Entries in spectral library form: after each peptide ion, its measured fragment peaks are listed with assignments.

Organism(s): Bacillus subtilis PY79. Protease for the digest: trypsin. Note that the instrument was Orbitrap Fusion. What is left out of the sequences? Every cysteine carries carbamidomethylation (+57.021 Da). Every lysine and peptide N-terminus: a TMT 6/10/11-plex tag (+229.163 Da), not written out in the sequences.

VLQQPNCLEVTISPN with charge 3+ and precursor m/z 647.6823
101.071 ; intensité 5 <immonium Q>
110.072 ; intensité 10
120.081 ; intensité 7
133.061 ; intensité 8 <y1>
136.076 ; intensité 6
157.098 ; intensité 7 <SP-CO internal>
163.087 ; intensité 5
167.082 ; intensité 3 <SP-H2O internal>
185.093 ; intensité 6 <SP internal>
187.145 ; intensité 4 <TI-CO internal>
191.082 ; intensité 7
201.124 ; intensité 7 <VT internal>
212.104 ; intensité 13 <y2-H2O>
213.088 ; intensité 15 <y2-NH3>
215.140 ; intensité 4 <TI internal>
229.130 ; intensité 6
230.114 ; intensité 69 <y2>
230.171 ; intensité 28 <whole tag>
243.135 ; intensité 7 <LE internal>
246.128 ; intensité 4
248.182 ; intensité 8
259.268 ; intensité 56
281.125 ; intensité 9
285.695 ; intensité 4
301.245 ; intensité 7 <a1>
304.167 ; intensité 6
312.156 ; intensité 4
317.147 ; intensité 11 <y3>
329.240 ; intensité 21 <b1>
333.693 ; intensité 4
344.140 ; intensité 3
349.188 ; intensité 4
365.219 ; intensité 4
372.135 ; intensité 12 <PNC internal>
376.277 ; intensité 20
403.166 ; intensité 5 <CLE internal>
440.198 ; intensité 4
442.324 ; intensité 31 <b2>
459.351 ; intensité 7
489.362 ; intensité 5
529.320 ; intensité 6
542.389 ; intensité 6 <a3>
546.383 ; intensité 5
570.383 ; intensité 49 <b3>
587.410 ; intensité 11
603.405 ; intensité 16
614.262 ; intensité 7 <PNCLE internal>
667.383 ; intensité 13
670.448 ; intensité 14 <a4>
674.442 ; intensité 7
681.415 ; intensité 4 <b4-NH3>
698.442 ; intensité 100 <b4>
761.475 ; intensité 7
862.522 ; intensité 6
909.538 ; intensité 21 <b6>
961.531 ; intensité 5
978.559 ; intensité 18
994.563 ; intensité 4
1041.573 ; intensité 6 <a7>
1052.545 ; intensité 7 <b7-NH3>
1069.568 ; intensité 45 <b7>
1182.652 ; intensité 5 <b8>
1311.694 ; intensité 7 <b9>
1375.771 ; intensité 4
Estimated confidence: very high, 99%

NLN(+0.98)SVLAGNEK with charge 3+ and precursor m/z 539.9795
101.071 ; intensité 2
110.072 ; intensité 4
120.081 ; intensité 2
136.076 ; intensité 6
175.119 ; intensité 3
176.160 ; intensité 4
185.129 ; intensité 3 <LA internal>
226.119 ; intensité 4
230.171 ; intensité 33 <whole tag>
248.182 ; intensité 11
259.266 ; intensité 74
292.175 ; intensité 2
313.245 ; intensité 6
313.260 ; intensité 3
343.136 ; intensité 2
344.214 ; intensité 9 <b1>
376.277 ; intensité 49 <y1>
395.874 ; intensité 8
415.762 ; intensité 3
429.303 ; intensité 5 <a2>
437.301 ; intensité 6
457.299 ; intensité 15 <b2>
473.330 ; intensité 8
474.326 ; intensité 2
477.325 ; intensité 9
486.836 ; intensité 2
487.309 ; intensité 13 <y2-H2O>
505.320 ; intensité 23 <y2>
522.354 ; intensité 2
560.362 ; intensité 3
572.326 ; intensité 39 <b3>
584.325 ; intensité 2
586.875 ; intensité 2
593.308 ; intensité 10
602.337 ; intensité 6 <y3-NH3>
619.363 ; intensité 16 <y3>
630.332 ; intensité 7
631.361 ; intensité 4 <a4>
641.348 ; intensité 38 <b4-H2O>
653.355 ; intensité 3
658.366 ; intensité 3
659.358 ; intensité 100 <b4>
662.373 ; intensité 4
676.385 ; intensité 46 <y4>
712.421 ; intensité 7
714.372 ; intensité 2
715.421 ; intensité 4
730.430 ; intensité 21 <a5>
733.410 ; intensité 4
740.416 ; intensité 11 <b5-H2O>
743.416 ; intensité 12
747.422 ; intensité 30 <y5>
757.425 ; intensité 2
758.426 ; intensité 92 <b5>
831.509 ; intensité 8
843.508 ; intensité 6
860.507 ; intensité 6 <y6>
871.511 ; intensité 23 <b6>
942.548 ; intensité 4 <b7>
959.583 ; intensité 3 <y7>
999.569 ; intensité 3 <b8>
1087.645 ; intensité 4
1157.664 ; intensité 4
1174.674 ; intensité 3
Estimated confidence: very high, 99%

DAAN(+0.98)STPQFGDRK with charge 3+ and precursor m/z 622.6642
175.119 ; intensité 5
176.160 ; intensité 4
188.160 ; intensité 4
226.119 ; intensité 4
230.171 ; intensité 30 <whole tag>
248.181 ; intensité 4
259.269 ; intensité 100
273.213 ; intensité 3
345.198 ; intensité 9 <b1>
359.214 ; intensité 4
376.277 ; intensité 10 <y1>
388.240 ; intensité 3 <a2>
406.266 ; intensité 6
416.235 ; intensité 7 <b2>
477.325 ; intensité 3
487.274 ; intensité 7 <b3>
500.284 ; intensité 4
505.284 ; intensité 4
515.352 ; intensité 3 <y2-NH3>
532.378 ; intensité 13 <y2>
559.434 ; intensité 6
575.304 ; intensité 5
587.431 ; intensité 4
590.836 ; intensité 48
601.336 ; intensité 8
602.300 ; intensité 23 <b4>
606.368 ; intensité 4
671.321 ; intensité 3 <b5-H2O>
687.400 ; intensité 7 <y4-NH3>
689.333 ; intensité 6 <b5>
762.385 ; intensité 3 <a6>
772.369 ; intensité 4 <b6-H2O>
790.380 ; intensité 9 <b6>
834.469 ; intensité 7 <y5-NH3>
868.462 ; intensité 3
886.542 ; intensité 9
907.428 ; intensité 4
915.456 ; intensité 3
951.499 ; intensité 3
1005.514 ; intensité 3
1022.538 ; intensité 22
1042.556 ; intensité 3
1059.580 ; intensité 8 <y7-NH3>
1076.607 ; intensité 22 <y7>
1089.532 ; intensité 3
1106.556 ; intensité 9
1177.655 ; intensité 4 <y8>
1214.565 ; intensité 6
1220.660 ; intensité 3
1264.688 ; intensité 35 <y9>
1301.714 ; intensité 12
1363.664 ; intensité 3
1379.712 ; intensité 10 <y10>
1384.747 ; intensité 3
1508.723 ; intensité 11
1521.788 ; intensité 8 <y12>
1549.728 ; intensité 3
1551.716 ; intensité 4
1636.817 ; intensité 3
1643.861 ; intensité 13
1689.830 ; intensité 4
1707.851 ; intensité 26
1800.990 ; intensité 12
1864.979 ; intensité 67
Estimated confidence: very high, 99%

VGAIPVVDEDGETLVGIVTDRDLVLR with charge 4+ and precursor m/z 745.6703
102.055 ; intensité 3 <immonium E>
110.072 ; intensité 3
120.081 ; intensité 6
136.076 ; intensité 3
169.134 ; intensité 10 <PV-CO internal>
175.119 ; intensité 13 <y1>
178.232 ; intensité 6
187.144 ; intensité 3
197.129 ; intensité 8 <PV internal>
201.124 ; intensité 2 <VT internal>
215.103 ; intensité 3 <VD internal>
217.082 ; intensité 3 <TD internal>
230.171 ; intensité 11 <whole tag>
245.077 ; intensité 6 <DE internal>
259.267 ; intensité 23
270.109 ; intensité 2 <GET-H2O internal>
288.120 ; intensité 3 <GET internal>
329.239 ; intensité 3 <b1>
376.277 ; intensité 14
386.262 ; intensité 5 <b2>
411.225 ; intensité 6 <PVVD internal>
429.304 ; intensité 7 <a3>
433.298 ; intensité 2
457.299 ; intensité 47 <b3>
463.309 ; intensité 2
475.346 ; intensité 3
489.361 ; intensité 2
500.357 ; intensité 13 <y4>
520.331 ; intensité 3
542.388 ; intensité 13 <a4>
569.380 ; intensité 2
570.383 ; intensité 100 <b4>
615.385 ; intensité 3 <y5>
667.437 ; intensité 13 <b5>
738.510 ; intensité 6 <a6>
754.461 ; intensité 2 <y6-NH3>
766.505 ; intensité 33 <b6>
771.487 ; intensité 12 <y6>
865.574 ; intensité 4 <b7>
927.014 ; intensité 2 <y17-H2O++>
927.515 ; intensité 5 <y17-H2O++ iso1>
970.537 ; intensité 6 <y8-NH3>
1069.605 ; intensité 9 <y9-NH3>
1086.638 ; intensité 2 <y9>
1181.686 ; intensité 2
1196.704 ; intensité 2
1239.710 ; intensité 14 <y11-NH3>
1256.736 ; intensité 13 <y11>
1338.779 ; intensité 6 <y12-NH3>
1355.806 ; intensité 15 <y12>
1468.888 ; intensité 10 <y13>
1551.926 ; intensité 2 <y14-H2O>
1569.938 ; intensité 28 <y14>
1698.979 ; intensité 6 <y15>
1737.984 ; intensité 7 <y16-H2O>
1756.002 ; intensité 61 <y16>
1871.030 ; intensité 30 <y17>
1965.052 ; intensité 3
1982.062 ; intensité 12 <y18-H2O>
2000.074 ; intensité 26 <y18>
2097.084 ; intensité 8 <y19-H2O>
2115.101 ; intensité 38 <y19>
2196.159 ; intensité 6 <y20-H2O>
2214.171 ; intensité 24 <y20>
Estimated confidence: very high, 99%